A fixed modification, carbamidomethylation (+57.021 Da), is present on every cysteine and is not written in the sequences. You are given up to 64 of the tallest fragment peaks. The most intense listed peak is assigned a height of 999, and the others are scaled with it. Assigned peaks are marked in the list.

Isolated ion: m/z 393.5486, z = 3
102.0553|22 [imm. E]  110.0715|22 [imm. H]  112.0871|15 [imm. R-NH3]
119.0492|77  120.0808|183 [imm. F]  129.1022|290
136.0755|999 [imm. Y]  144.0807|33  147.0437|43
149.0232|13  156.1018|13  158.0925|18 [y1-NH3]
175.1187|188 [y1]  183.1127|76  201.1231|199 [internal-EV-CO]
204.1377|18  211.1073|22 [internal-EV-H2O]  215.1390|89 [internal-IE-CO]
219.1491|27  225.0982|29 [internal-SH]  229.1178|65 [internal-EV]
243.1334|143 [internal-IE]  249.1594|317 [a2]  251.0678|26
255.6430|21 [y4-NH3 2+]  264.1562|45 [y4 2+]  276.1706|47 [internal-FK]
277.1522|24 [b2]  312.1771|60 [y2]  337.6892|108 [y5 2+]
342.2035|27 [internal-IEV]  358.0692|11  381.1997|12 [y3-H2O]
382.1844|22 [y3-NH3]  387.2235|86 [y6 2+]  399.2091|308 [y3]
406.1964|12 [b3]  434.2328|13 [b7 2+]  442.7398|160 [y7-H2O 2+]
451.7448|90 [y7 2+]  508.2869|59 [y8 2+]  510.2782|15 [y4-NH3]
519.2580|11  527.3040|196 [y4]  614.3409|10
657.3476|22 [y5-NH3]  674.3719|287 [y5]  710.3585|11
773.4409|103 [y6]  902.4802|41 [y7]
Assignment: YIEVFKSHR
How sure: 99%
Competing matches: none in contention
Modified residues: none
Chemical formula: C55H83N15O14
Monoisotopic mass: 1177.6244 Da
Intensity explained: 86%
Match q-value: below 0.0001
Protein: Heterogeneous nuclear ribonucleoprotein F (HNRNPF, P52597)
Precursor neutral mass: 1177.624 Da
Order not shown by the fragments: none

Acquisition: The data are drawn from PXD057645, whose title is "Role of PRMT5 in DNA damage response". Organism: Homo sapiens. The peptides come from proteins digested with trypsin. Instrument: Orbitrap Exploris 240; fragmentation: HCD.